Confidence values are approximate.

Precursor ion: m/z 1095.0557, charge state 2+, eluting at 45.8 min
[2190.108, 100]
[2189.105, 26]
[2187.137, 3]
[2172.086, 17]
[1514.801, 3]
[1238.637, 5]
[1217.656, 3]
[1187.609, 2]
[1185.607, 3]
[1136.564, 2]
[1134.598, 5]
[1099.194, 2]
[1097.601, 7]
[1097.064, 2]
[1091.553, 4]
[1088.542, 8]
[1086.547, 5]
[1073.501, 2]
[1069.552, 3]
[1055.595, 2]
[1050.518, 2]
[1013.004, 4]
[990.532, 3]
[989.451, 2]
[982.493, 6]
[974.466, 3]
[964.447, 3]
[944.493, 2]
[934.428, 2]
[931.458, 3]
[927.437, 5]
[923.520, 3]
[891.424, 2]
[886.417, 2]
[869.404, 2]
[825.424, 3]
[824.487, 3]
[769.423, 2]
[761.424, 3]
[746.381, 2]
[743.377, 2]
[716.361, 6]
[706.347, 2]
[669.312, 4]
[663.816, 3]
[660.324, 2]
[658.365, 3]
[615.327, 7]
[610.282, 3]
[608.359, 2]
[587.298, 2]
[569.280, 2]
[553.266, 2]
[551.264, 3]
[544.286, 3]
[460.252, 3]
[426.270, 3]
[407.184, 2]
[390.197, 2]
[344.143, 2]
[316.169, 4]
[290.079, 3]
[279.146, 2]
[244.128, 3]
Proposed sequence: LNSTTSTGEIVISYLGYENK 0.90
Mods: none | Monoisotopic mass: 2188.0899 Da | Cleavages seen: 6 of 19 | Organism: Flavobacterium johnsoniae | Observed mass: 2188.097 Da | Specificity: one end was not made by the enzyme | Residues the ladder does not order: L1-I10, I12-S13, Y14-L15, E18-K20
Interpreted peaks: 390.197 = y3; 553.266 = y4; 610.282 = y5; 886.417 = y7; 1086.547 = y9; 1185.607 = y10; 244.128 = y2-NH3; 706.347 = y6-NH3; 869.404 = y7-NH3; 2189.105 = p

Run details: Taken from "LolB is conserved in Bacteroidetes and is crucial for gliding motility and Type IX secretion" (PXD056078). Sample organism: Flavobacterium johnsoniae. Cleaved with trypsin. The instrument in this experiment was timsTOF Pro.